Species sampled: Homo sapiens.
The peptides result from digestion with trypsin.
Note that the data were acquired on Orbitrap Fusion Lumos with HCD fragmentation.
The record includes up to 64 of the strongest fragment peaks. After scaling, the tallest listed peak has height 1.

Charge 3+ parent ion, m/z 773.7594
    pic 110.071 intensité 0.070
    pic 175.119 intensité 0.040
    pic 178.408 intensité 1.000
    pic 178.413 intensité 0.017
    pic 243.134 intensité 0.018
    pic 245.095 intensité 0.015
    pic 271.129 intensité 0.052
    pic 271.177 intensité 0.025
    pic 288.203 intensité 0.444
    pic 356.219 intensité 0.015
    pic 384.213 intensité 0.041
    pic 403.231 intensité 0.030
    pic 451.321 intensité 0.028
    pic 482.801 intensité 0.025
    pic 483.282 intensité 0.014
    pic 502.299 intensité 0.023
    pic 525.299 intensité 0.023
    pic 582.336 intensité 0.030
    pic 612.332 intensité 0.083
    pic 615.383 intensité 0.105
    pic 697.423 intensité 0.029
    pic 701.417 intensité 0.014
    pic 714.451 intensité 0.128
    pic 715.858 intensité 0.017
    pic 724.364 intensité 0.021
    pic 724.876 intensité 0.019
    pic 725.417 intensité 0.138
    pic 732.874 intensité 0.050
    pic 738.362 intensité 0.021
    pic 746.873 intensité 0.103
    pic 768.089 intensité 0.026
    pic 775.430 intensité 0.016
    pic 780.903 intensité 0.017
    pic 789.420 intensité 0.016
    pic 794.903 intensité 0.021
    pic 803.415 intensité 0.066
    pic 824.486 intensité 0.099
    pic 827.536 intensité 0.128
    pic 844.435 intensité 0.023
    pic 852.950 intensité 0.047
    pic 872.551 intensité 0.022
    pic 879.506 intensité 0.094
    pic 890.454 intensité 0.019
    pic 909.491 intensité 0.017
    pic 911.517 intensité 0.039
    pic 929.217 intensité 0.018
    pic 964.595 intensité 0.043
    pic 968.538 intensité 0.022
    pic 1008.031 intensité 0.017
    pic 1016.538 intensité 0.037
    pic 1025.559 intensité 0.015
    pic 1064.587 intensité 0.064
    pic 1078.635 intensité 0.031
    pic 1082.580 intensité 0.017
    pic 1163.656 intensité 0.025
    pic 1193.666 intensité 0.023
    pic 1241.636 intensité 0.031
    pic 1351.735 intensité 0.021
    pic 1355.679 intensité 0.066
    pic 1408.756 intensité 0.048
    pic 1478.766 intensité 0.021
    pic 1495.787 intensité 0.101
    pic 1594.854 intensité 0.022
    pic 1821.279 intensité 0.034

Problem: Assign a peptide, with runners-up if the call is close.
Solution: [TMTpro]-GYSLVSGGTDNHLVLVDLR
Estimated confidence: firm

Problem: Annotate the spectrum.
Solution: 110.071 Imm-H, 175.119 y1, 271.177 y2-17, 288.203 y2, 403.231 y3, 482.801 y8^2+, 502.299 y4, 525.299 b2, 612.332 b3, 615.383 y5, 697.423 y6-17, 714.451 y6, 725.417 b4, 738.362 b12-17^2+, 746.873 b12^2+, 768.089 p-17^3+, 789.420 y15-17^2+, 794.903 b13-17^2+, 803.415 b13^2+, 824.486 b5, 827.536 y7, 844.435 b14-17^2+, 852.950 b14^2+, 909.491 b15^2+, 911.517 b6, 964.595 y8, 968.538 b7, 1008.031 b17-17^2+, 1016.538 b17^2+, 1025.559 b8, 1078.635 y9, 1193.666 y10, 1241.636 b10, 1351.735 y12, 1355.679 b11, 1408.756 y13, 1478.766 y14-17, 1495.787 y14, 1594.854 y15